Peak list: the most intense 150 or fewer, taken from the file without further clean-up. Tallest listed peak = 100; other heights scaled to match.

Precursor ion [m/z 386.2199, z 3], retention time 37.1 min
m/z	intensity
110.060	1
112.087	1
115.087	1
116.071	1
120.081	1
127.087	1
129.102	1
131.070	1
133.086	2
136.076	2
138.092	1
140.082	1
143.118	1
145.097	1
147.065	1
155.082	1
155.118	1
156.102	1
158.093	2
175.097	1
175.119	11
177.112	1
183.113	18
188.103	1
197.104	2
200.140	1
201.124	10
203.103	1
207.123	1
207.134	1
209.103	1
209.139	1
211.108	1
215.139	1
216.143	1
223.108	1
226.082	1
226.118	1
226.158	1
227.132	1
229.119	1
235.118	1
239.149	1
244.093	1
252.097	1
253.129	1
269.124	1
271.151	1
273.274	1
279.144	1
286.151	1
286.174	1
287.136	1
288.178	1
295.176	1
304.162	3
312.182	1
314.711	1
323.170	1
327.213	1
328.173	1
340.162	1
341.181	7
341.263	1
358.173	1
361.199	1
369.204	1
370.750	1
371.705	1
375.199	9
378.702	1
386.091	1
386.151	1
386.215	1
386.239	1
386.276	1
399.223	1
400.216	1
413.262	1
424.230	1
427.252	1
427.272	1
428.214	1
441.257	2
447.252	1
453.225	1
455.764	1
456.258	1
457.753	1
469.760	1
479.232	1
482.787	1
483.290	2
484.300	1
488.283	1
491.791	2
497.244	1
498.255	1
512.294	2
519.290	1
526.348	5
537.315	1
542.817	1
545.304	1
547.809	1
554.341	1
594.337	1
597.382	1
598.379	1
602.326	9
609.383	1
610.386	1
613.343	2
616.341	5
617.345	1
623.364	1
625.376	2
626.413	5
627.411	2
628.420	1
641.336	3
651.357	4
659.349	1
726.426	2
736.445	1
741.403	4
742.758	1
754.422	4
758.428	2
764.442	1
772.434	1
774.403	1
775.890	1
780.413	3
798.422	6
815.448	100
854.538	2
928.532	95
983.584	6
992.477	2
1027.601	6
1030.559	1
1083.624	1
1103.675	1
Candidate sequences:
* EVLGRGGLAER: 99%
Calculated monoisotopic mass: 1155.6360 Da; Precursor mass error: +1.6 ppm; Share of listed intensity explained: 67%; Cleavages seen: 10 of 10; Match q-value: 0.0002; Protein's organism: Homo sapiens; Neutral mass: 1155.638 Da; Residues whose order the peaks leave open: none
Peak annotations: R-NH3 immonium at 112.087; y1-NH3 at 158.093; y1 at 175.119; y3 2+ at 188.103; a2 at 201.124; b2-H2O at 211.108; b2 at 229.119; internal-GRG at 271.151; y2-H2O at 286.151; y2-NH3 at 287.136; y2 at 304.162; internal-LGR at 327.213; internal-GRGG at 328.173; y3-NH3 at 358.173; y3 at 375.199; b4 at 399.223; b9 2+ at 427.252; y9-H2O 2+ at 455.764; y9-NH3 2+ at 456.258; y4 at 488.283; b5-H2O at 537.315; y5 at 545.304; b6-H2O at 594.337; y6 at 602.326; b7-H2O at 651.357; y7-NH3 at 741.403; y7 at 758.428; b8-H2O at 764.442; y8-NH3 at 798.422; y8 at 815.448; y9 at 928.532; y10 at 1027.601

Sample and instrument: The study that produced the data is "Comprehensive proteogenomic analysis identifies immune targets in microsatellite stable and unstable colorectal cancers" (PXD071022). Biological source: Homo sapiens. Sample conditions: material: primary tumor tissue (colon); clinical group: colorectal adenocarcinoma; extract: HLA class I peptides (W6/32 immunoprecipitation). Keep in mind that nobody digested this sample with a protease before measuring it. The instrument was Orbitrap Ascend.